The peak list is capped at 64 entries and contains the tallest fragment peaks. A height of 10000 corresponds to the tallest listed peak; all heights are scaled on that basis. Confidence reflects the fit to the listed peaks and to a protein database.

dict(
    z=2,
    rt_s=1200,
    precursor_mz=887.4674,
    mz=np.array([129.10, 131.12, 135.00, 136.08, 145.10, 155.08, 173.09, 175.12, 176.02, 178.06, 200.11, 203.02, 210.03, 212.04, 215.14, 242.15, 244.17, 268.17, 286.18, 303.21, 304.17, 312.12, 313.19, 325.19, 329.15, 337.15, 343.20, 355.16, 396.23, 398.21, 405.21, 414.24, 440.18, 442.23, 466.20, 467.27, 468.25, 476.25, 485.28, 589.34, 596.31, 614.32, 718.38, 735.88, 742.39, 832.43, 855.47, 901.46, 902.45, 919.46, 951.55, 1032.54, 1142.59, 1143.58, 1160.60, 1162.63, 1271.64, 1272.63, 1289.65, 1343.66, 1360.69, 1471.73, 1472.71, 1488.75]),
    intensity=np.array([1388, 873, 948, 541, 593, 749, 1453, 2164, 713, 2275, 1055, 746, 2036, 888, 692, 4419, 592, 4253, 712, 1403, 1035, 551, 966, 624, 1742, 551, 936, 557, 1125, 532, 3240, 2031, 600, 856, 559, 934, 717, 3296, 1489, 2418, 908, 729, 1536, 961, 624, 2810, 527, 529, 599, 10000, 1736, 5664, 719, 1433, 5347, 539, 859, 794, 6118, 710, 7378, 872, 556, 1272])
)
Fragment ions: y1 +R (175.12); y2 +E (304.17); y3 +T (405.21); y4 +A (476.25); y5 +L (589.34); y6 +E (718.38); y7 +N (832.43); y8 +S (919.46); y9 +L (1032.54); y10 +Q (1160.60); y11 +E (1289.65); y12 +A (1360.69); y13 +Q (1488.75); b2 +AT (173.09); b3 +L (286.18); b4 +Q (414.24); b5 +A (485.28); b6 +E (614.32); b7 +Q (742.39); b8 +L (855.47); y10-H2O (1142.59); y10-NH3 (1143.58); y11-H2O (1271.64); y11-NH3 (1272.63); y12-NH3 (1343.66); y13-NH3 (1471.73); y13-H2O++ (735.88); b2-H2O (155.08); b3-H2O (268.17); b4-H2O (396.23); b5-H2O (467.27); b5-NH3 (468.25); b6-H2O (596.31); a2 (145.10); internal-QA (200.11); internal-TL (215.14); internal-LQ (242.15); internal-LQA (313.19); internal-TLQ-H2O (325.19); internal-QAE (329.15); internal-TLQ (343.20); internal-LQAE (442.23)
Candidates:
  ATLQAEQLSNELATER	high
Modified residues: none
Error: +16.8 ppm
Share of listed intensity explained: 81%
Organism: Mus musculus
Measured neutral mass: 1772.920 Da

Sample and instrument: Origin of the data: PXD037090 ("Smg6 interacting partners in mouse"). Sample from Mus musculus. Sample conditions: material: testis lysate; treatment: immunoprecipitation with anti-SMG7. Protein digestion was performed with trypsin. The instrument in this experiment was LTQ Orbitrap Elite; ions were fragmented by HCD.